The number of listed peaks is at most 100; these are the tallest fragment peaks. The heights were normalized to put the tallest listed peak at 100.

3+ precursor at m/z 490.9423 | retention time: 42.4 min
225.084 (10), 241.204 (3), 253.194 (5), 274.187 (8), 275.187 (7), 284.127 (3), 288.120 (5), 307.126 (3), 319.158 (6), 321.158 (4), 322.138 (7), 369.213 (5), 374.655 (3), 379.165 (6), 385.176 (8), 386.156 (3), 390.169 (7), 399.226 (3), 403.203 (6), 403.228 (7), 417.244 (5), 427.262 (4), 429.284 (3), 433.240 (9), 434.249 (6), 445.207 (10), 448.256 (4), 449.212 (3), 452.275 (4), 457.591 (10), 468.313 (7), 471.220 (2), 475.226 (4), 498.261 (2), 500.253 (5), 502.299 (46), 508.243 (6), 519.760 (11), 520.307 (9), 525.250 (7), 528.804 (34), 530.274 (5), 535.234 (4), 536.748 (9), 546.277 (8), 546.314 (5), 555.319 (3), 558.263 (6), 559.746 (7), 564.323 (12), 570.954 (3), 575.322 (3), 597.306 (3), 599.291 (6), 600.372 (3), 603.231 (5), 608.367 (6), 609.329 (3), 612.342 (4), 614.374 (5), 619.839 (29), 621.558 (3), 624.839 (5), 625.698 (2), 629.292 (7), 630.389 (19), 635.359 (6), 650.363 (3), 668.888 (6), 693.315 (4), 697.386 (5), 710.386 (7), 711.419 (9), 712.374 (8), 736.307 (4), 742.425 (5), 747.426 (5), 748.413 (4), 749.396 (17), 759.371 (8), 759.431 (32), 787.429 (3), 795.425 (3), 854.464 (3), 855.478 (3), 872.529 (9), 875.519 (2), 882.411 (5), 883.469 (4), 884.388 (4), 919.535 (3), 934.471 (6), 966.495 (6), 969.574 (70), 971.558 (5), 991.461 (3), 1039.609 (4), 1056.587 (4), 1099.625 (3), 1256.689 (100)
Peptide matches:
- TIEASPIEKVEVR (0.99)
PTMs: none
Formula: C64H111N17O22
Calculated mass: 1469.8090 Da
Share of listed intensity explained: 48%
Bonds covered: 10 of 12
Protein: DNA-directed RNA polymerase subunit beta' (rpoC, A5FIJ4)
Residues: 886-898
Taxon: Flavobacterium johnsoniae
Precursor neutral mass: 1469.805 Da
Residues the ladder does not order: T1-I2, V12-R13
Peak assignments: 274.19 y2; 288.12 internal EAS; 369.21 internal ASPI; 403.23 y3; 502.30 y4; 528.80 y9²⁺; 555.32 y10-H2O²⁺; 564.32 y10²⁺; 619.84 y11-H2O²⁺; 630.39 y5; 712.37 b7; 759.43 y6; 855.48 y7-NH3; 872.53 y7; 969.57 y8; 1056.59 y9; 1256.69 y11

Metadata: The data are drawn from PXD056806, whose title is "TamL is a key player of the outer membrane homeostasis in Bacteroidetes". The sample under study is from Flavobacterium johnsoniae. The sample: medium: CYE medium. Proteins were digested with trypsin. Which instrument? timsTOF Pro.